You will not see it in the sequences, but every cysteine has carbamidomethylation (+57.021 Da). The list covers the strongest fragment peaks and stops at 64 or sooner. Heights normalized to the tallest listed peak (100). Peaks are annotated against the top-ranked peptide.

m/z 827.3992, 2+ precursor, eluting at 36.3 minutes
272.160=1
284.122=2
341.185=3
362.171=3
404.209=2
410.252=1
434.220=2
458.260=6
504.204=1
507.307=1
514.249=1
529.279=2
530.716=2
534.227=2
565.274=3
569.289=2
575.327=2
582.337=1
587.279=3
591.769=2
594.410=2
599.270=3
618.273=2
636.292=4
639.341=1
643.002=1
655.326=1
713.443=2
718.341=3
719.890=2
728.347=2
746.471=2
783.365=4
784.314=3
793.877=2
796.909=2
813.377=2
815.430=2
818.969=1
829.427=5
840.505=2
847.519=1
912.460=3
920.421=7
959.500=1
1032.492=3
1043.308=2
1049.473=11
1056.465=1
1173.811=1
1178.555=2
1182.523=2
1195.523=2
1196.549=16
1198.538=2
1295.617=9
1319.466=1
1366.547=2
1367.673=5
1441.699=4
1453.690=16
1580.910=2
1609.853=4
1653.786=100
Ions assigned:
ion	m/z
int LSA	272.160
b4-H2O	341.185
y3	434.220
b5	458.260
y5	636.292
y12-H2O²⁺	718.341
y6	783.365
y7	920.421
y8	1049.473
y9	1196.549
y10	1295.617
y12	1453.690
prec	1653.786
Possible identities: {"SLSAVFEHFAMMQR": 0.99}
Modified residues: none; Molecular formula: C73H112N20O20S2; Calculated monoisotopic mass: 1652.7803 Da; Share of listed intensity explained: 63%; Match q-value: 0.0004; Protein match: Vitronectin (VTN, P04004); Observed mass: 1652.784 Da; Stretches of unproven order: S1-L2, S3-A4, A10-M11, M12-R14

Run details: The sample under study is from Homo sapiens. Protein digestion was performed with trypsin. Acquisition instrument: maXis.